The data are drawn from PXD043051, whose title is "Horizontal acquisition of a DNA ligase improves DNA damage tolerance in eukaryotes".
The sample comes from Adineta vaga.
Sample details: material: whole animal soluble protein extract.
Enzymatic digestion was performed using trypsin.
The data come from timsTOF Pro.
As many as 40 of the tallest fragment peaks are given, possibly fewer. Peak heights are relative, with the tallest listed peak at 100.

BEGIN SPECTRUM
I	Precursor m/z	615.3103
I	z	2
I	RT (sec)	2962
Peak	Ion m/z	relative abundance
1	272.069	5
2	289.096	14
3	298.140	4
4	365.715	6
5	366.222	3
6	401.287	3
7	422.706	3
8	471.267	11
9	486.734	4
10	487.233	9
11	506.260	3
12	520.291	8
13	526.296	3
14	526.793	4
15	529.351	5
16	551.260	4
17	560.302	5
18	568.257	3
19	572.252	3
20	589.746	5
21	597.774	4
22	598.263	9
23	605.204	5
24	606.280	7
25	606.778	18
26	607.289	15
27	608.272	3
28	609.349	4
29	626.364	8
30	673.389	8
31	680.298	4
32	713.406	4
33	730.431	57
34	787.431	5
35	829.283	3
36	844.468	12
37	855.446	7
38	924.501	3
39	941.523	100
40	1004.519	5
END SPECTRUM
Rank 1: C[Carbamidomethyl]QPNPITLMR
Confidence in the match: 90%
Not ruled out: none
Modified residues: carbamidomethylation on C1; Calculated mass: 1228.6056 Da; Share of listed intensity explained: 59%; Bond coverage: 4 of 9; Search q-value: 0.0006; Stretches of unproven order: C1-Q2, P5-I6, T7-R10
Annotation: 520.291: y4 | 730.431: y6 | 365.715: y6²⁺ | 844.468: y7 | 941.523: y8 | 471.267: y8²⁺ | 289.096: b2 | 713.406: y6-NH3 | 924.501: y8-NH3 | 526.296: y9-H2O²⁺ | 272.069: b2-NH3 | 526.793: y9-H2O²⁺ isotope